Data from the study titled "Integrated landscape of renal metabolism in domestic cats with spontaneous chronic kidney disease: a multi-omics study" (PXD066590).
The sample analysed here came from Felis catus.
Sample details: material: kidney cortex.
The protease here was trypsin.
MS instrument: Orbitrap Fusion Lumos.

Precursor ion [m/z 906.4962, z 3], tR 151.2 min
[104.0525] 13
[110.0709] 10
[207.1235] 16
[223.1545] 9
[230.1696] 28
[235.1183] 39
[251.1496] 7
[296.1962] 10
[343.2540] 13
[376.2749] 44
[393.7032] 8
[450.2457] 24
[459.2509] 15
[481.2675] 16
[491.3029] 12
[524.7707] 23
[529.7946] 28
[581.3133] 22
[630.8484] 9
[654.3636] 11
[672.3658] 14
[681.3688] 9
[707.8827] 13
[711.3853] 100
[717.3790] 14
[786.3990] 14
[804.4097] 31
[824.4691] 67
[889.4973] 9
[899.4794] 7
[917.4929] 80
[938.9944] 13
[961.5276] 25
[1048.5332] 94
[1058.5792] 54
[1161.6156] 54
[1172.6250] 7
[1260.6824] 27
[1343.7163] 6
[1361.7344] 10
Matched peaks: 376.2749 is y1 +K[TMT6plex] | 491.3029 is y2 +D | 654.3636 is y3 +Y | 711.3853 is y4 +G | 824.4691 is y5 +I | 961.5276 is y6 +H | 481.2675 is y6++ | 1058.5792 is y7 +P | 529.7946 is y7++ | 1172.6250 is y8 +N | 343.2540 is b1 +[TMT6plex]-L | 717.3790 is b4 +MNE | 804.4097 is b5 +S | 917.4929 is b6 +L | 1048.5332 is b7 +M | 1161.6156 is b8 +L | 1260.6824 is b9 +V | 1361.7344 is b10 +T | 786.3990 is b5-H2O | 899.4794 is b6-H2O | 1343.7163 is b10-H2O | 938.9944 is b15-NH3++ | 889.4973 is a6 | 207.1235 is internal-PH-CO | 223.1545 is internal-HI-CO | 235.1183 is internal-PH | 251.1496 is internal-HI | 104.0525 is Imm-M | 110.0709 is Imm-H | 230.1696 is whole tag
Proposed sequence: [TMT6plex]-LMNESLMLVTALNPHIGYDK[TMT6plex]
Conf.: high, 99%
PTMs: a TMT 6/10/11-plex tag on the N-terminus and a TMT 6/10/11-plex tag on K20; Precursor error: -1.1 ppm; Intensity explained: 85%; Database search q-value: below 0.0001; Source protein: Fumarate hydratase, mitochondrial (FH, A0ABI7WHS5); Residues: 470-489